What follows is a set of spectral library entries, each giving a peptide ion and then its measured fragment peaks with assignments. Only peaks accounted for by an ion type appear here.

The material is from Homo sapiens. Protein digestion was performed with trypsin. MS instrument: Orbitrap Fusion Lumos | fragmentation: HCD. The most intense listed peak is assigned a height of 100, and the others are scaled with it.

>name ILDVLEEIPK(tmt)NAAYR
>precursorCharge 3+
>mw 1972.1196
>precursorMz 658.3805
Peak	mz	relative abundance [%]	annotation
1	136.075	11.4	immonium Y
2	175.119	25.5	y1
3	187.107	26.1	internal DV-CO
4	199.180	67.8	a2
5	215.102	13.8	internal DV
6	215.138	9.6	internal LE-CO
7	227.175	22.7	b2
8	229.118	10.1	internal LD
9	230.170	47.6	tag ion
10	243.134	15.4	internal LE
11	259.093	8.2	internal EE
12	328.187	23.9	internal LDV
13	342.203	60.8	b3
14	372.177	16.7	internal LEE
15	413.276	10.1	a4
16	441.272	9.6	b4
17	457.231	7.4	internal DVLE
18	524.810	63.1	y7++
19	581.351	26.4	y8++
20	581.852	28.6	y8++ M+1
21	645.873	28.9	y9++
22	646.374	37.4	y9++ M+1
23	710.393	52.4	y10++
24	710.894	83.6	y10++ M+1
25	766.935	60.8	y11++
26	767.437	100.0	y11++ M+1
27	816.467	15.2	y12++
28	873.982	40.4	y13++
29	891.493	7.6	b14-NH3++
30	930.522	8.2	y14++
31	1031.583	14.3	y7-NH3
32	1048.609	47.9	y7
33	1161.681	7.8	y8
34	1290.742	6.5	y9
35	1419.773	6.0	y10
36	1420.776	7.0	y10 M+1
$$$$
Probability: 99%

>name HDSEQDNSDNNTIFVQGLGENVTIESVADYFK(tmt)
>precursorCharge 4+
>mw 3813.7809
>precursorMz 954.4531
Peak	mz	relative abundance [%]	annotation
1	120.080	25.4	immonium F
2	136.075	14.2	immonium Y
3	187.071	6.7	internal GE
4	187.144	7.4	internal TI-CO
5	199.072	6.4	internal SE-H2O
6	215.139	7.1	internal TI
7	217.081	6.5	internal SE
8	230.170	21.8	tag ion
9	244.092	9.9	internal QD
10	253.092	13.8	b2
11	301.114	7.0	internal GEN
12	376.276	71.3	y1
13	469.169	6.9	b4
14	523.344	93.3	y2
15	597.229	13.3	b5
16	628.726	10.9	b11++
17	670.244	49.8	b12-H2O++
18	679.249	47.7	b12++
19	686.408	66.6	y3
20	712.255	12.7	b6
21	726.785	10.7	b13-H2O++
22	801.435	66.9	y4
23	826.299	14.0	b7
24	872.472	100.0	y5
25	913.334	9.6	b8
26	951.394	7.5	b17++
27	971.539	15.2	y6
28	1028.359	14.3	b9
29	1058.569	25.7	y7
30	1142.401	12.9	b10
31	1187.610	32.7	y8
32	1256.444	10.1	b11
33	1300.693	10.4	y9
34	1339.479	20.2	b12-H2O
35	1357.489	17.9	b12
36	1401.744	17.4	y10
37	1452.561	8.1	b13-H2O
38	1470.567	18.6	b13
$$$$
Probability: 99%

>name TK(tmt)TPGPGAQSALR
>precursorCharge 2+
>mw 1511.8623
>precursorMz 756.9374
Peak	mz	relative abundance [%]	annotation
1	175.119	34.8	y1
2	230.170	46.7	tag ion
3	400.222	7.5	y8++
4	459.314	56.1	b2
5	470.276	9.2	b8++
6	532.370	15.1	a3
7	542.358	9.2	b3-H2O
8	560.362	40.5	b3
9	706.417	23.5	y12++
10	714.439	11.2	b5
11	747.930	40.7	p-H2O++
12	799.449	18.1	y8
13	936.480	12.5	y10-NH3
14	953.518	100.0	y10
15	1054.560	30.6	y11
16	1338.738	18.0	b12
$$$$
Probability: 99%